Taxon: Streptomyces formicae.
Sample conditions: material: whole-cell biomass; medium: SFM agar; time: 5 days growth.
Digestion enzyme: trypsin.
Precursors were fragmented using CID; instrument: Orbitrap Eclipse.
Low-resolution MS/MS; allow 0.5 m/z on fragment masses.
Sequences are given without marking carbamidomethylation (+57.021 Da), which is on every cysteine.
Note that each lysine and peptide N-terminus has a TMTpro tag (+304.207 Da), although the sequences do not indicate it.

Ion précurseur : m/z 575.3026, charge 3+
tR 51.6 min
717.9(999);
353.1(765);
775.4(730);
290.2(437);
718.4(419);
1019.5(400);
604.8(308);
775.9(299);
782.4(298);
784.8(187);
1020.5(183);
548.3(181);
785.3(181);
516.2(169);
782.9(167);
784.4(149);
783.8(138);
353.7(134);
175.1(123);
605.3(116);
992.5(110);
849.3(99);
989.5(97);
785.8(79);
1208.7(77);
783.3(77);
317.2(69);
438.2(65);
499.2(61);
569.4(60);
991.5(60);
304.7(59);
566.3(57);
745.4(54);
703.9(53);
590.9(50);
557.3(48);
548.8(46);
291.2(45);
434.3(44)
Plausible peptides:
* REDGIGYIPEDR - confident
Mods: only the fixed ones; Calculated mass: 1722.8862 Da; Error: -0.1 ppm; Matched intensity: 61%; Backbone bonds with an ion: 6 of 11; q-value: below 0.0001; Stretches of unproven order: R1-D3, G4-I5, G6-Y7, P9-E10
Matched peaks:
| m/z | ion |
|---|---|
| 717.9 | b(10)²⁺ |
| 353.1 | b(3)²⁺ |
| 775.4 | b(11)²⁺ |
| 290.2 | y(2) |
| 1019.5 | y(9) |
| 604.8 | b(8)²⁺ |
| 1020.5 | y(9)+i |
| 548.3 | b(7)²⁺ |
| 516.2 | y(4) |
| 175.1 | y(1) |
| 849.3 | y(7) |
| 1208.7 | b(8) |
| 438.2 | b(5)²⁺ |
| 499.2 | y(4)-NH3 |
| 569.4 | p-H2O³⁺ |
| 745.4 | b(4)-NH3 |